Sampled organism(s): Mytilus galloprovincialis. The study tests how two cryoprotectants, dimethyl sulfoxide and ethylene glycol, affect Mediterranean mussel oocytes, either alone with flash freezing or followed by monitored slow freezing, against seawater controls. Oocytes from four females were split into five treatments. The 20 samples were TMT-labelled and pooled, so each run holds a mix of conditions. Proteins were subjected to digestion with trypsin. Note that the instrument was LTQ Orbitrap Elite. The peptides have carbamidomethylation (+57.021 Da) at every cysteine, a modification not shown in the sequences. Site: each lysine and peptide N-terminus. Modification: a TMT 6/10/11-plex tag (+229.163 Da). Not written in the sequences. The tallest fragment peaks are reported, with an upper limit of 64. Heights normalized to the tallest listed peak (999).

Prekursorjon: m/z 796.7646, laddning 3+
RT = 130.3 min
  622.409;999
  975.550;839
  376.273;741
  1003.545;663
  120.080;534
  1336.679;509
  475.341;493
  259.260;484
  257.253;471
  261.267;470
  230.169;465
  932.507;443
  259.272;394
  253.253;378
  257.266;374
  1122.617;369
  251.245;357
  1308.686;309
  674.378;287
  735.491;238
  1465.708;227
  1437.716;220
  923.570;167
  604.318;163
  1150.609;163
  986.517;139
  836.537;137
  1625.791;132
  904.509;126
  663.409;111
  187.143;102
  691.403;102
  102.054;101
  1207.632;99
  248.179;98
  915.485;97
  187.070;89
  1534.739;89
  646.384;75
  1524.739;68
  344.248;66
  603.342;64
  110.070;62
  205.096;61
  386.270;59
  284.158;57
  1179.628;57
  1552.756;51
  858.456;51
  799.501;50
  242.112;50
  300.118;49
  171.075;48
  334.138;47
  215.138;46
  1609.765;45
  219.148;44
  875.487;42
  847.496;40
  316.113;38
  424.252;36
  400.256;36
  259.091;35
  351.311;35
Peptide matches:
1. RFSAPSGAFGEESTIFVK, 0.99
Modified residues: only the fixed ones | Chemical formula: C104[13C]8H172N24[15N]2O31 | Calculated mass: 2387.2891 Da | Measured neutral mass: 2387.272 Da | Residues whose order the peaks leave open: F2-A4, P5-S6
Assignments:
102.054	E immonium
120.080	F immonium
187.070	int GE
187.143	int TI-28
205.096	int FG
215.138	int TI
230.169	intact tag
242.112	int PSG
259.091	int EE
316.113	int GEE
334.138	int FGE
376.273	y1
386.270	b1
475.341	y2
603.342	b3-17
604.318	b10^2+
622.409	y3
663.409	a4
674.378	b4-17
691.403	b4
735.491	y4
836.537	y5
847.496	a6
858.456	b6-17
875.487	b6
904.509	a7
915.485	b7-17
923.570	y6
932.507	b7
975.550	a8
986.517	b8-17
1003.545	b8
1122.617	a9
1150.609	b9
1207.632	b10
1308.686	a11
1336.679	b11
1437.716	a12
1465.708	b12
1534.739	b13-18
1552.756	b13